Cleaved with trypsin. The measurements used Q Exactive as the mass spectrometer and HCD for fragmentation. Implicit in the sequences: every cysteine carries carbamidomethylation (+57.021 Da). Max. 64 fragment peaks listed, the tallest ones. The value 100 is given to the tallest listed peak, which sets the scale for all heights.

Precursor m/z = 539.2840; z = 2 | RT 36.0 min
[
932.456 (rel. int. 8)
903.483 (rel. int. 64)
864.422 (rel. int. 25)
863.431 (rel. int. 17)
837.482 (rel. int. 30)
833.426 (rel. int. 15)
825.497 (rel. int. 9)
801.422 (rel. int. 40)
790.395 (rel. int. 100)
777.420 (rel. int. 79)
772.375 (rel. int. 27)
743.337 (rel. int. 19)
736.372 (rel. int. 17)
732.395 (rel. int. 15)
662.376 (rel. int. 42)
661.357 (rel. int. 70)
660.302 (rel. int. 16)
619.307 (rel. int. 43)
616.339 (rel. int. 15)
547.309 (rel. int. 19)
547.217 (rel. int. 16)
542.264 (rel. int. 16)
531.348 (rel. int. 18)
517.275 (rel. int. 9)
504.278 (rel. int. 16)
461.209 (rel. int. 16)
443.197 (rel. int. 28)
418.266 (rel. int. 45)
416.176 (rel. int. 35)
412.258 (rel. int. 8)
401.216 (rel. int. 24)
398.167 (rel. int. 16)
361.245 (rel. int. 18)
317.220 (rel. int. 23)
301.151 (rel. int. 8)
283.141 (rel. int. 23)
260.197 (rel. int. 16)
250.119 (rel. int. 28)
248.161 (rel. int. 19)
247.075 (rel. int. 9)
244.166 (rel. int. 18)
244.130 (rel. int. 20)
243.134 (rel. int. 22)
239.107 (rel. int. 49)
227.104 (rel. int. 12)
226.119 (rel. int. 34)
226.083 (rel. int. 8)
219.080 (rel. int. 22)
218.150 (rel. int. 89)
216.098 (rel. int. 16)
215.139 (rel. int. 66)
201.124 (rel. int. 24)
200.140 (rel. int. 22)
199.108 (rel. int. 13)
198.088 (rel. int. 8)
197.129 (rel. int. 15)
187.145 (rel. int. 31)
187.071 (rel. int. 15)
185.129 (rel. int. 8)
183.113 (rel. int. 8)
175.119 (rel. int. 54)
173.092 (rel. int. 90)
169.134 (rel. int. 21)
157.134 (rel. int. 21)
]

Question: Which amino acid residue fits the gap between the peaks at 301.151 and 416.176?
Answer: That is a gap of 115.025, so it matches aspartate (D) (residue mass 115.027).

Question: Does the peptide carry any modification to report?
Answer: None.

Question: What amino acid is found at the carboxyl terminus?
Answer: K, lysine.

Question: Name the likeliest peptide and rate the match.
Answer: GDKDMITVAK, confident, 99%

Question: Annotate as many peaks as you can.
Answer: y2 = 218.150, y7 = 777.420, y4 = 418.266, b4 = 416.176, y2-NH3 = 201.124, b3-H2O = 283.141, y3 = 317.220, y2-H2O = 200.140, b7-H2O = 743.337, y5 = 531.348, b5 = 547.217, b6 = 660.302, int(DMIT) = 461.209, b4-H2O = 398.167, b3 = 301.151

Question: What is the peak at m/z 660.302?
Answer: m/z 660.302 = b6; the first 6 residues (GDKDMI), charge 1+.

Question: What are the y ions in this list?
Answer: y2, y3, y4, y5 and y7.

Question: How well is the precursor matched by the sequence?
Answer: Calc. m/z 539.2841, error -0.1 ppm.